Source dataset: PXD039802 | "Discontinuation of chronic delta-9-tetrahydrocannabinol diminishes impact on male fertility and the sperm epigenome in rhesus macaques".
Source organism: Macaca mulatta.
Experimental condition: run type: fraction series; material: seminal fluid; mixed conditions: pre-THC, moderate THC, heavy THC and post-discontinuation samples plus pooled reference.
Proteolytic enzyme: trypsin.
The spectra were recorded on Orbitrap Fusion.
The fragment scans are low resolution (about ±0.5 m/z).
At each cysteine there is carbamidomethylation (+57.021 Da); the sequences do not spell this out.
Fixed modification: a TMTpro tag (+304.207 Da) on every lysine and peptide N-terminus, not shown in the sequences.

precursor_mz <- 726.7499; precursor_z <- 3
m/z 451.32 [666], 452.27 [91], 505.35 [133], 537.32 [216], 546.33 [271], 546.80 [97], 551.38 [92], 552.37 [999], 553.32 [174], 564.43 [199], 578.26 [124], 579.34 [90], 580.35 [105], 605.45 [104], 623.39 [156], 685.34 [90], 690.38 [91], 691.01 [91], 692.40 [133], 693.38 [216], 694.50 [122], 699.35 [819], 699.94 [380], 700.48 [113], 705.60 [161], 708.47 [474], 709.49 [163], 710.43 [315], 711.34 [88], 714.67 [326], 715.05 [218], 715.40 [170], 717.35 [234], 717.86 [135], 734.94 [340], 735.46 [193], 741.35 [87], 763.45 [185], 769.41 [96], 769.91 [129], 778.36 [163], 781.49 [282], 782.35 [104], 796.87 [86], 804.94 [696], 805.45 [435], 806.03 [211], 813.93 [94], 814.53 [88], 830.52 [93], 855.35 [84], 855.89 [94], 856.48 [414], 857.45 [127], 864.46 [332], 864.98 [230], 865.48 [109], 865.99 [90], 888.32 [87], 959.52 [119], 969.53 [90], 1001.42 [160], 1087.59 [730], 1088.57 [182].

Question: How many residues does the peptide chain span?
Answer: Number of residues: 15.

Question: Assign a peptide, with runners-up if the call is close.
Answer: SIPDIEQPNVASATK (near certain)

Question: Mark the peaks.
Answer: y1+ at 451.32, y1+ isotope at 452.27, b2+ at 505.35, y8++ at 546.33, y2+ at 552.37, y2+ isotope at 553.32, y3+ at 623.39, y4-H2O+ at 692.40, y4-NH3+ at 693.38, y4-NH3+ isotope at 694.50, b10++ or b4-H2O+ at 699.35, y4+ at 710.43, y4+ isotope at 711.34, b4+ at 717.35, b11++ at 734.94, y5-H2O+ at 763.45, b12++ at 778.36, y5+ at 781.49, y5+ isotope at 782.35, b13-H2O++ at 804.94, b13++ at 813.93, b5+ at 830.52, b14++ at 864.46, b6+ at 959.52, b7+ at 1087.59, b7+ isotope at 1088.57

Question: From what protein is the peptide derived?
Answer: Arrestin domain-containing protein 1 (ARRDC1, H9ZFD9), residues 140 to 154.